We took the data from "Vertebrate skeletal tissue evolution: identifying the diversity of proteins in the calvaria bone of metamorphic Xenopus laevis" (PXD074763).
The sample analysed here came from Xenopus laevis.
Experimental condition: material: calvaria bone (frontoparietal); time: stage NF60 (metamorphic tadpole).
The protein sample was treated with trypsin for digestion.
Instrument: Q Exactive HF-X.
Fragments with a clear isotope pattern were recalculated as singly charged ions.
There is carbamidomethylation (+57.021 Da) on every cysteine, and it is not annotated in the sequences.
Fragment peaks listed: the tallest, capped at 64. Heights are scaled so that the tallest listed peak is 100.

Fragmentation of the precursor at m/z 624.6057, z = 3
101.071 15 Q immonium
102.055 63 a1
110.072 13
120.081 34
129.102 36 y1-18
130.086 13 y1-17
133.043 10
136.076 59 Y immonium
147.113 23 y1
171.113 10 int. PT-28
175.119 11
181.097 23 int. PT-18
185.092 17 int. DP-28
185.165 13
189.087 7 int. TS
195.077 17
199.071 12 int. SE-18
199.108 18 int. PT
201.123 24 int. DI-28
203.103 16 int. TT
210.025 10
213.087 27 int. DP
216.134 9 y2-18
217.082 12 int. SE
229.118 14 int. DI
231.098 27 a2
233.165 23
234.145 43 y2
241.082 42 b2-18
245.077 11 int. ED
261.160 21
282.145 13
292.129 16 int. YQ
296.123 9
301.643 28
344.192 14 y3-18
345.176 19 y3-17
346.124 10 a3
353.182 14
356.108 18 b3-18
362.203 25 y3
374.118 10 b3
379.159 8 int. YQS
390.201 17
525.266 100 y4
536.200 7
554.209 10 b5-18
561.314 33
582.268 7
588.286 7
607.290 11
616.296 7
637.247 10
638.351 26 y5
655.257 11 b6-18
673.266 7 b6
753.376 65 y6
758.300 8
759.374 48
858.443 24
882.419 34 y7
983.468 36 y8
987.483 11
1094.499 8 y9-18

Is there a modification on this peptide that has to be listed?
No modifications to list.

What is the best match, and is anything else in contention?
EEDPTTSETEDIYQSK - confident

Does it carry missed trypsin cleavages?
No, none.

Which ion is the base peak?
At m/z 525.266: y4, corresponding to the last 4 residues (YQSK), charge 1+.

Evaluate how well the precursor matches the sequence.
The calculated m/z equals 624.6058; accordingly, the error equals -0.2 ppm.